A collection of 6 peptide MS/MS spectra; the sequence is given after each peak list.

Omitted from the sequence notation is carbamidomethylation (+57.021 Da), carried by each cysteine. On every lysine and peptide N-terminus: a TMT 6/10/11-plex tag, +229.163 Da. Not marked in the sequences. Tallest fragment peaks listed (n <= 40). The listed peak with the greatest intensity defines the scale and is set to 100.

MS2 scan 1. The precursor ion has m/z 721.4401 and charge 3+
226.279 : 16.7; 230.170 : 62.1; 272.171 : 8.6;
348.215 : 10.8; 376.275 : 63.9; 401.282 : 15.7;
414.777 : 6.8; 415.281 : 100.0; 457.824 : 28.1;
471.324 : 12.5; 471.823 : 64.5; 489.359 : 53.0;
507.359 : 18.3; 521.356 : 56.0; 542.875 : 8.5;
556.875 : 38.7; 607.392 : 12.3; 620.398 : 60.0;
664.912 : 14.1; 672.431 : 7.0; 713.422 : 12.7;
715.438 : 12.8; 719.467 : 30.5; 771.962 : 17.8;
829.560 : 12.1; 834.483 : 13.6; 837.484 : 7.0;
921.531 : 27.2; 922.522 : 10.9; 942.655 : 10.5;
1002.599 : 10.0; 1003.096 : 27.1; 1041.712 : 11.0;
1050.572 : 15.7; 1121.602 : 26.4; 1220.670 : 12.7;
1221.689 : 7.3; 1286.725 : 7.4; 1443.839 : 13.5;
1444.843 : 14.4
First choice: LKEIVAESDVMLK (99%)
Elemental formula: C89[13C]12H175N18[15N]3O27S | Taxon: Homo sapiens | Order taken from the database: L1-E3
Fragment ions: cleaved tag = 230.170, y1 = 376.275, b3²⁺ = 415.281, b4²⁺ = 471.823, y2 = 489.359, b5²⁺ = 521.356, b6²⁺ = 556.875, y3 = 620.398, b8²⁺ = 664.912, b9-H2O²⁺ = 713.422, parent-H2O³⁺ = 715.438, y4 = 719.467, b10²⁺ = 771.962, b3 = 829.560, y5 = 834.483, b11²⁺ = 837.484, y6 = 921.531, b4 = 942.655, b5 = 1041.712, y7 = 1050.572, y8 = 1121.602, y9 = 1220.670, b9 = 1443.839, b9 M+1 = 1444.843

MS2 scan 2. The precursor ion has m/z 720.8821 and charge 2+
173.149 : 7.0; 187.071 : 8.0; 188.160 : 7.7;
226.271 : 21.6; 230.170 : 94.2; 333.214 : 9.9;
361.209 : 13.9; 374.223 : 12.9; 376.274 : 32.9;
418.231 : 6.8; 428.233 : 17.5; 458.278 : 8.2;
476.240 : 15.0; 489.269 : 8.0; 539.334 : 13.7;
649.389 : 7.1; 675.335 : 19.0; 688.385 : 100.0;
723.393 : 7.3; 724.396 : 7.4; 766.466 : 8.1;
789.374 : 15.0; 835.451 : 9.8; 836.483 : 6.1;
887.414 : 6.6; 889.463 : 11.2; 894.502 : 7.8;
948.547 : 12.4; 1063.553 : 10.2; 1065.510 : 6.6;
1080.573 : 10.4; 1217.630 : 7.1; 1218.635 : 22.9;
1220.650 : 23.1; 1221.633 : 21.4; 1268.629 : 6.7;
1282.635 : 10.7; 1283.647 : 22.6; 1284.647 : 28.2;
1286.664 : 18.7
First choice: MDAFNQEK (90%)
Elemental formula: C57[13C]8H103N13[15N]2O19S | Taxon: Homo sapiens | Order taken from the database: F4-E7
Fragment ions: cleaved tag = 230.170, a1 = 333.214, b1 = 361.209, y1 = 376.274, b2 = 476.240, y5 = 894.502, y7 = 1080.573

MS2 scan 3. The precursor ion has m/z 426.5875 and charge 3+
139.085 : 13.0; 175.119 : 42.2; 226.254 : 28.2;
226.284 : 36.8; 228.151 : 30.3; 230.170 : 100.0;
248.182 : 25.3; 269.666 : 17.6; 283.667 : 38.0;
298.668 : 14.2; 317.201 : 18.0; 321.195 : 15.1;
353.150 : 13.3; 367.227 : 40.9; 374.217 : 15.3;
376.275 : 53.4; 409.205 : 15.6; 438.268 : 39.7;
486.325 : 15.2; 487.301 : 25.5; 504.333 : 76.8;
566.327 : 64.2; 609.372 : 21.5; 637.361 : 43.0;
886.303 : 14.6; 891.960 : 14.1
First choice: HAQAHQK (99%)
Elemental formula: C50[13C]8H94N16[15N]2O14 | Taxon: Homo sapiens | Order taken from the database: none
Fragment ions: cleaved tag = 230.170, b3²⁺ = 283.667, y3²⁺ = 321.195, b1 = 367.227, y1 = 376.275, b2 = 438.268, y2-H2O = 486.325, y2-NH3 = 487.301, y2 = 504.333, b3 = 566.327, b4 = 637.361

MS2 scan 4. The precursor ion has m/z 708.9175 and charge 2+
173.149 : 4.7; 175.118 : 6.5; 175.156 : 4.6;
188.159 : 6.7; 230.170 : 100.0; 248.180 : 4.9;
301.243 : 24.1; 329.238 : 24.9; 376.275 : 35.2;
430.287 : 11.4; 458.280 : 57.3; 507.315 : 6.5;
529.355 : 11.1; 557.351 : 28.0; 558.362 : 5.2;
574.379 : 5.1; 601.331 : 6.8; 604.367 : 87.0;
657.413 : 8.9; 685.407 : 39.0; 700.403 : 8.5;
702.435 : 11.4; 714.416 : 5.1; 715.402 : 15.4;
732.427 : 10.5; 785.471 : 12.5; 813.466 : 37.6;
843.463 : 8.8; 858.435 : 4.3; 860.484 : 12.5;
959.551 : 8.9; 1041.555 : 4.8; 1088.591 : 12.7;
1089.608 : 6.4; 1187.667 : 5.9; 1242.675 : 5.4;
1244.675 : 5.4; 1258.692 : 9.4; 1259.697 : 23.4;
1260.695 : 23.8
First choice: VEVQQPMK (99%)
Elemental formula: C57[13C]8H111N13[15N]2O17S | Order taken from the database: none
Fragment ions: cleaved tag = 230.170, a1 = 301.243, b1 = 329.238, y1 = 376.275, a2 = 430.287, b2 = 458.280, y2 = 507.315, a3 = 529.355, b3 = 557.351, y3 = 604.367, a4 = 657.413, b4 = 685.407, parent-NH3²⁺ = 700.403, y4-H2O = 714.416, y4-NH3 = 715.402, y4 = 732.427, a5 = 785.471, b5 = 813.466, y5-NH3 = 843.463, y5 = 860.484, y6 = 959.551, b7 = 1041.555, y7 = 1088.591

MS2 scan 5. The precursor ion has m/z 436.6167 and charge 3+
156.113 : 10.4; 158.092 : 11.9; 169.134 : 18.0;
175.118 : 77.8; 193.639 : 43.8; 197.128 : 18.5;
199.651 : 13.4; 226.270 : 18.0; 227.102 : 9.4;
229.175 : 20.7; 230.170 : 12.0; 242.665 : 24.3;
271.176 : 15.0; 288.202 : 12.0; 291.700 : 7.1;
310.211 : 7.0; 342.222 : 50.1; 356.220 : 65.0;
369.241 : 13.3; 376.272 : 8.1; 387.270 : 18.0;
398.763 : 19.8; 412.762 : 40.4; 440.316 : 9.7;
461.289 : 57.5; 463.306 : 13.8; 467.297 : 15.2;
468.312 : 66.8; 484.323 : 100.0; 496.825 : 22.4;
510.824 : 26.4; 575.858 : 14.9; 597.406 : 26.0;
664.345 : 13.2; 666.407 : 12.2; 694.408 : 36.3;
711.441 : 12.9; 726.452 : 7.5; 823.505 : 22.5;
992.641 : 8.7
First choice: RVPELPVIR (99%)
Elemental formula: C57[13C]4H107N16[15N]O14 | Taxon: Homo sapiens | Order taken from the database: none
Fragment ions: y1-NH3 = 158.092, internal VP-CO = 169.134, y1 = 175.118, b1²⁺ = 193.639, internal VP = 197.128, internal PE = 227.102, cleaved tag = 230.170, y4²⁺ = 242.665, y2-NH3 = 271.176, y2 = 288.202, b3²⁺ = 291.700, internal LPV = 310.211, b4²⁺ = 356.220, y3 = 387.270, b5²⁺ = 412.762, b6²⁺ = 461.289, y4-NH3 = 467.297, b2-NH3 = 468.312, y4 = 484.323, b7²⁺ = 510.824, y5 = 597.406, b4-NH3 = 694.408, y6 = 726.452, y7 = 823.505

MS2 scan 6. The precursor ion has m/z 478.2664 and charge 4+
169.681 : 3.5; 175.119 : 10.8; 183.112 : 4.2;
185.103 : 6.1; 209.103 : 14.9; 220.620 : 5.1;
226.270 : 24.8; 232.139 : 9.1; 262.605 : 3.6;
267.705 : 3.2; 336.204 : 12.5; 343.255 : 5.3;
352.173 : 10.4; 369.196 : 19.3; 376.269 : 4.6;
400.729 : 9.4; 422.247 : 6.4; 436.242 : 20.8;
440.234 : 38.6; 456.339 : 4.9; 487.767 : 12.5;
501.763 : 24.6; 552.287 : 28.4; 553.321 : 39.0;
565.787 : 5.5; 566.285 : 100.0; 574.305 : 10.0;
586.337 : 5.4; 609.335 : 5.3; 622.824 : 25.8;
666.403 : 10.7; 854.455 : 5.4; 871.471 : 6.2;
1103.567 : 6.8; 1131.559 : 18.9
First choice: ARVDEAMELIIAHGR (99%)
Elemental formula: C79[13C]4H141N24[15N]O24S | Taxon: Homo sapiens | Order taken from the database: A1-D4
Fragment ions: y1 = 175.119, y3²⁺ = 185.103, internal AH = 209.103, y4²⁺ = 220.620, y2 = 232.139, b4²⁺ = 336.204, y3-NH3 = 352.173, y3 = 369.196, b5²⁺ = 400.729, b6²⁺ = 436.242, y4 = 440.234, b7²⁺ = 501.763, y5 = 553.321, b8²⁺ = 566.285, b9²⁺ = 622.824, y6 = 666.403, b6-NH3 = 854.455, b6 = 871.471, a8 = 1103.567, b8 = 1131.559

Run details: In terms of species, the sample is from Homo sapiens. Experimental condition: strain: SaOS-2; material: osteosarcoma cells; tmt mix: MST4 overexpression and empty vector control, three replicates each. Digestion was done with trypsin. Peptides were fragmented with HCD and the spectra were recorded on Orbitrap Fusion.